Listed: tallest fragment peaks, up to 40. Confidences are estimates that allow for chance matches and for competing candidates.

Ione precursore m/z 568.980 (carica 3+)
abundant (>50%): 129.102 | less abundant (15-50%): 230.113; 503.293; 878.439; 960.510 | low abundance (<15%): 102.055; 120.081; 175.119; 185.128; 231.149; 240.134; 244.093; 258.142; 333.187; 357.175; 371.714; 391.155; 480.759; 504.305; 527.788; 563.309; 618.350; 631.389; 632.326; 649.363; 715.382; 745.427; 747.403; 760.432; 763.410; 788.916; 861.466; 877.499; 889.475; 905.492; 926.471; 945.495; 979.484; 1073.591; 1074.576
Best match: KFDQLLAEEKGISAR
Probability correct: 99%
Could also be: none in contention
Modified residues: none; Chemical formula: C75H125N21O24; Backbone bonds with an ion: 10 of 14; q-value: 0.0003; Taxon: Mus musculus; Residues the ladder does not order: D3-L5, G11-I12, S13-A14
Identified fragments: {"175.119": "y1", "333.187": "y3", "503.293": "y5", "631.389": "y6", "760.432": "y7", "889.475": "y8", "960.510": "y9", "480.759": "y9(2+)", "1073.591": "y10", "715.382": "y13(2+)", "788.916": "y14(2+)", "745.427": "b6", "945.495": "b8", "371.714": "y7-H2O(2+)", "649.363": "y12-NH3(2+)", "563.309": "parent-NH3(3+)", "240.134": "int. GIS-H2O", "258.142": "int. GIS", "357.175": "int. DQL", "102.055": "E immonium", "120.081": "F immonium"}

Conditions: Species: Mus musculus. Proteins were digested with trypsin. The instrument used was Q Exactive.